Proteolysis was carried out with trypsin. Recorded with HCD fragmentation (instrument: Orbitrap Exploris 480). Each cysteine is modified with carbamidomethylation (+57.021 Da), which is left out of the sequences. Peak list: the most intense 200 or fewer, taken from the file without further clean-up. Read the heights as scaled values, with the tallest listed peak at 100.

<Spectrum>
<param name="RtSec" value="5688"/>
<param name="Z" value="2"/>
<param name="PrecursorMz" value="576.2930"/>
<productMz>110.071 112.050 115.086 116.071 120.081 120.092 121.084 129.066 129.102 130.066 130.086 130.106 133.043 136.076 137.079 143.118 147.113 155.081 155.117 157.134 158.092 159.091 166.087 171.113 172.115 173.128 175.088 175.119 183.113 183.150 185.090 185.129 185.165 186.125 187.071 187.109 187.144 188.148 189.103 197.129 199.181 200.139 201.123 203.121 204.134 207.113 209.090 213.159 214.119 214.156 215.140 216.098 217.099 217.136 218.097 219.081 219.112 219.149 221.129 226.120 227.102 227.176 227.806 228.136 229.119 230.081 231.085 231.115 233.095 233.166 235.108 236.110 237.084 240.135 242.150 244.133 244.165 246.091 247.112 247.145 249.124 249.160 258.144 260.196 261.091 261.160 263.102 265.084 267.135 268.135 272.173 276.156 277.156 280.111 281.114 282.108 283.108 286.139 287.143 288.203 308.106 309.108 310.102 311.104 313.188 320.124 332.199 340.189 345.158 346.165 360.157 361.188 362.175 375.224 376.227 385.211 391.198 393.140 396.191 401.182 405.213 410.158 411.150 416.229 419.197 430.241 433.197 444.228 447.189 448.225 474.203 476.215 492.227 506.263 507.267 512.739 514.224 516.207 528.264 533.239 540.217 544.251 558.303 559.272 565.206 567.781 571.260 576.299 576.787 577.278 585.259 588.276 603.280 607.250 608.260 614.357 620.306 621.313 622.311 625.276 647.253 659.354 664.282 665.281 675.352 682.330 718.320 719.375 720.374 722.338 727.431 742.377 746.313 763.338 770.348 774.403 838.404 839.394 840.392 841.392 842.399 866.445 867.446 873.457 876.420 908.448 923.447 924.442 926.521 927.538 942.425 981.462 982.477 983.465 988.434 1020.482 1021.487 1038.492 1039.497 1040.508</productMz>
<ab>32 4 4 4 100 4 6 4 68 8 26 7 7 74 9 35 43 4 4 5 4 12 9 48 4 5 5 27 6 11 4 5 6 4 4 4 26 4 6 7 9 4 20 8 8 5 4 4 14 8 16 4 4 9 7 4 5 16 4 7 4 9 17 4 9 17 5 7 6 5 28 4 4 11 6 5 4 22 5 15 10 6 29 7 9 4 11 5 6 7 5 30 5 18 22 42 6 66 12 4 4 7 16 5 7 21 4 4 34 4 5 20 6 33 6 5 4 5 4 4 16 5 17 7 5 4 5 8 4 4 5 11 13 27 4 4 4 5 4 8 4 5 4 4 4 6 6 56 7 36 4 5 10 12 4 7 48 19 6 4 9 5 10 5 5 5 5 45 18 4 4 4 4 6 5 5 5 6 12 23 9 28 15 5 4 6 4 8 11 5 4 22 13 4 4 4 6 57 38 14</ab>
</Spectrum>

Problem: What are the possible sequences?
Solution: LGDFVNMVEK
Posterior probability: 99%

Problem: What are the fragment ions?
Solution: y(1) = 147.113; y(2) = 276.156; y(3) = 375.224; y(4) = 506.263; y(5) = 620.306; y(6) = 719.375; y(7) = 866.445; y(8) = 981.462; y(9) = 1038.492; b(2) = 171.113; b(3) = 286.139; b(8) = 876.420; y(1)-H2O = 129.102; y(1)-NH3 = 130.086; y(5)-NH3 = 603.280; y(9)-H2O = 1020.482; a(2) = 143.118; a(3) = 258.144; p-NH3^2 = 567.781; int(GDF) = 320.124; int(VNM) = 345.158; int(MVE) = 360.157; int(FVN) = 361.188; int(VNMV) = 444.228; int(NMVE) = 474.203; int(DFVN) = 476.215; int(FVNM) = 492.227; immonium F = 120.081; immonium F+i = 121.084; y(1)-H2O+i = 130.106; b(2)+i = 172.115; y(2)+i = 277.156; b(3)+i = 287.143; int(VNM)+i = 346.165; y(3)+i = 376.227; y(4)+i = 507.267; y(5)+i = 621.313; y(5)+2i = 622.311; y(6)+i = 720.374; y(7)+i = 867.446; y(9)+i = 1039.497; y(9)+2i = 1040.508

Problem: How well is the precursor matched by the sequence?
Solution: The calculated value is m/z 576.2919, and the resulting error is +1.9 ppm.

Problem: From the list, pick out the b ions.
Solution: b2, b3 and b8.

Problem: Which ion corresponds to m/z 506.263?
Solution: m/z 506.263 is due to y(4), that is, the last 4 residues (MVEK), charge 1+.

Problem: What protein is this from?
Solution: 60 kDa heat shock protein, mitochondrial (Hspd1, P63038), residues 507 to 516.